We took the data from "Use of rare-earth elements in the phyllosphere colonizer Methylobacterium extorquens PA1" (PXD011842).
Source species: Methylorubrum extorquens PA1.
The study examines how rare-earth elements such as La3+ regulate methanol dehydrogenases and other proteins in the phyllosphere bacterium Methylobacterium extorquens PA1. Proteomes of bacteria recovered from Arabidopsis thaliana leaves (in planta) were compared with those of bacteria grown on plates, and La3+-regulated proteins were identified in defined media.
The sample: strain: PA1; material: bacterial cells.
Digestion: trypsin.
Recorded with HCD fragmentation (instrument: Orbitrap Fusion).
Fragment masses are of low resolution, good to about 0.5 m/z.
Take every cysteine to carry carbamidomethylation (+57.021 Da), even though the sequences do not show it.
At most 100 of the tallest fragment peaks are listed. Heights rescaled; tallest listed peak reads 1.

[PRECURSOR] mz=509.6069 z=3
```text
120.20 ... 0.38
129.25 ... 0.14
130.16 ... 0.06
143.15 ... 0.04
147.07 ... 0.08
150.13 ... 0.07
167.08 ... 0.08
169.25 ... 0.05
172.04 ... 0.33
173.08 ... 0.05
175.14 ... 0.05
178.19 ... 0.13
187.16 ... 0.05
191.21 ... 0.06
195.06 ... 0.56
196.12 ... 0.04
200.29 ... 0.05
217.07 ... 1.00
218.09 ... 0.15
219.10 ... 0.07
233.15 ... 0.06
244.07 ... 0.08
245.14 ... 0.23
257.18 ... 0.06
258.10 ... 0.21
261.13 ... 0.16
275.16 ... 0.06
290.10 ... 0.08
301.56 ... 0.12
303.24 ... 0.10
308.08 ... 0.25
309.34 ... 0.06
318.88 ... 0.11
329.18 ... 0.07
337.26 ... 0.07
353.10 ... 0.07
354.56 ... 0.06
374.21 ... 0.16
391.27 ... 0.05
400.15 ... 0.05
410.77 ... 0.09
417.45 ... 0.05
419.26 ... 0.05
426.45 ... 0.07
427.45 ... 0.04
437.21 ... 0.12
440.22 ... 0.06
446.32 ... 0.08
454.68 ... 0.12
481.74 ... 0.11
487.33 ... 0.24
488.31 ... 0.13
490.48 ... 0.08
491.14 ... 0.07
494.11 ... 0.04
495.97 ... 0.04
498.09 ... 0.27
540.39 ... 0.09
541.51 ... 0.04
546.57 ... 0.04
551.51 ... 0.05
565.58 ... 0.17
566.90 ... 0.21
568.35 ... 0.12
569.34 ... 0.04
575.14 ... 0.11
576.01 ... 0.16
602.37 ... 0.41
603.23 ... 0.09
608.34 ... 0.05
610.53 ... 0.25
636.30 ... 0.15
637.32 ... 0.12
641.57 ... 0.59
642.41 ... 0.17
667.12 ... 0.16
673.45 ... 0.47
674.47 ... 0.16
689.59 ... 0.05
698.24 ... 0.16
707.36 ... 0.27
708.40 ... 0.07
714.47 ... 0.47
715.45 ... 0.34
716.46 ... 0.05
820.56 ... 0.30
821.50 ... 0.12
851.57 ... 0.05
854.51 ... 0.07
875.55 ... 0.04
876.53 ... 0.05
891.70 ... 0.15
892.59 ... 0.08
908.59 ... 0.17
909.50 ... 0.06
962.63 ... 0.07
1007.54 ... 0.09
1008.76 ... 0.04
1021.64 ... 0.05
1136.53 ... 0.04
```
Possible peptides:
  GHLAGEAAFADLAKR (confidence 0.99)
Molecular formula: C67H107N21O20; Mass error: -0.8 ppm; Bond coverage: 12 of 14; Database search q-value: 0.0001; Protein match: Tungsten-containing formylmethanofuran dehydrogenase, subunit B (Mext_1827, A0ABF7PFG9); Residues: 159-173; Species: Methylorubrum extorquens
Peak annotations:
ion	m/z
immonium F	120.20
a2	167.08
y1	175.14
b2	195.06
y2	303.24
b3	308.08
b7²⁺	318.88
y3	374.21
y7²⁺	410.77
y8-H2O²⁺	437.21
y8²⁺	446.32
y9²⁺	481.74
y4	487.33
b12-H2O²⁺	568.35
y11²⁺	575.14
y5	602.37
y5 iso1	603.23
y12²⁺	610.53
b7	636.30
y13²⁺	667.12
y6	673.45
y6 iso1	674.47
b8	707.36
b8 iso1	708.40
y7	820.56
y7 iso1	821.50
b9	854.51
y9	962.63